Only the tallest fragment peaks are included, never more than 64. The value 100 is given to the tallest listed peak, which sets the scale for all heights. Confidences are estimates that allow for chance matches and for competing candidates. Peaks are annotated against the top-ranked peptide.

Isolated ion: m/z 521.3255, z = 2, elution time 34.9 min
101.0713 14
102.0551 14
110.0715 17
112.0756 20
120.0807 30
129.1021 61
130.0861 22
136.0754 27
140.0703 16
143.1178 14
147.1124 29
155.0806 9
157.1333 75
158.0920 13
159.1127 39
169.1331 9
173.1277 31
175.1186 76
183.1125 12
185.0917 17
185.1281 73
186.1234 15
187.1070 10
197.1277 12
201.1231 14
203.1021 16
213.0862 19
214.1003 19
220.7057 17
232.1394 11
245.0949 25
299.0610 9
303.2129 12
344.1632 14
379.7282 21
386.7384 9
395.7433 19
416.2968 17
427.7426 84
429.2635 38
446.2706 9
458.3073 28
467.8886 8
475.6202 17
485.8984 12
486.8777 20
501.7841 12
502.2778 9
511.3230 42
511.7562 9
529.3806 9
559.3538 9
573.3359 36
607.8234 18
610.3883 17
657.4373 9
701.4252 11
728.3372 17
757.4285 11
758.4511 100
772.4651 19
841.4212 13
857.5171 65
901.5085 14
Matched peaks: y1 +R = 175.1186, y2 +G = 232.1394, y4 +LL = 458.3073, y5 +D = 573.3359, y6 +K = 701.4252, y7 +G = 758.4511, y7^2 = 379.7282, y8 +V = 857.5171, y8^2 = 429.2635, b2 +AL = 185.1281, y1-17 = 158.0920, a2 = 157.1333
Rank 1: ALVGKDLLGR - 99%
Modified residues: none; Calculated mass: 1040.6342 Da; Precursor mass error: +2.1 ppm; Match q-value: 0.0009; Protein match: Thyroglobulin (TG, P01266); Protein positions: 1389-1398; Precursor neutral mass: 1040.636 Da

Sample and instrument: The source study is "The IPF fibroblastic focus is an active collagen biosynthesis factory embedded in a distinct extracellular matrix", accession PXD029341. The sample was obtained from Homo sapiens. The sample: material: lung tissue, laser capture microdissected; clinical group: non-fibrotic control. Enzyme: trypsin. Spectra from Q Exactive HF, fragmentation method HCD.